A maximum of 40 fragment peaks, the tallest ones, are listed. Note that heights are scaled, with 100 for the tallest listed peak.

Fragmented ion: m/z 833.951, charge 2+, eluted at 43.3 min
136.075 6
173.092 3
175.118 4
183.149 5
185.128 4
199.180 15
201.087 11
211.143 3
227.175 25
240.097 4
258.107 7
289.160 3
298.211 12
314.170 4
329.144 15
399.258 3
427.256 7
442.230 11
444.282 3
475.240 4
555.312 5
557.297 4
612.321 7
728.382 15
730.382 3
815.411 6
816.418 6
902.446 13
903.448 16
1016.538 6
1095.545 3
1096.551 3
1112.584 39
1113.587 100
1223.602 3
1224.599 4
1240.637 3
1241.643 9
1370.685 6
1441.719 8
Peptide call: ILAEQPISSPGVWNR, 99%
Elemental formula: C75H119N21O22 | Theoretical neutral mass: 1665.8839 Da | Matched intensity: 59% | Cleavages seen: 10 of 14 | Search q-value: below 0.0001 | Source protein: L-glutamate gamma-semialdehyde dehydrogenase (RAM_13525, A0A9R0NV43) | Protein's organism: Amycolatopsis mediterranei | Measured neutral mass: 1665.887 Da | Order taken from the database: P6-I7, P10-V12
Interpreted peaks: y10 (1112.584); b2 (227.175); internal AEQ (329.144); a2 (199.180); y6 (728.382); y8 (902.446); b3 (298.211); internal LAEQ (442.230); internal AE (201.087); internal EQ (258.107); b4 (427.256); y7 isotope (816.418); y7 (815.411); internal PI-28 (183.149); b5 (555.312); y3 (475.240); y11-17 isotope (1224.599); internal LAE (314.170); internal LA (185.128); y1 (175.118); internal EQ-18 (240.097); a4 (399.258); internal AE-28 (173.092); y11-17 (1223.602); y10-17 isotope (1096.551); y2 (289.160); y10-17 (1095.545); internal PI (211.143); y11 (1240.637)

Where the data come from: Sample species: Amycolatopsis mediterranei S699. Sample details: material: cells. Cleaved with trypsin. Acquisition was done on Q Exactive.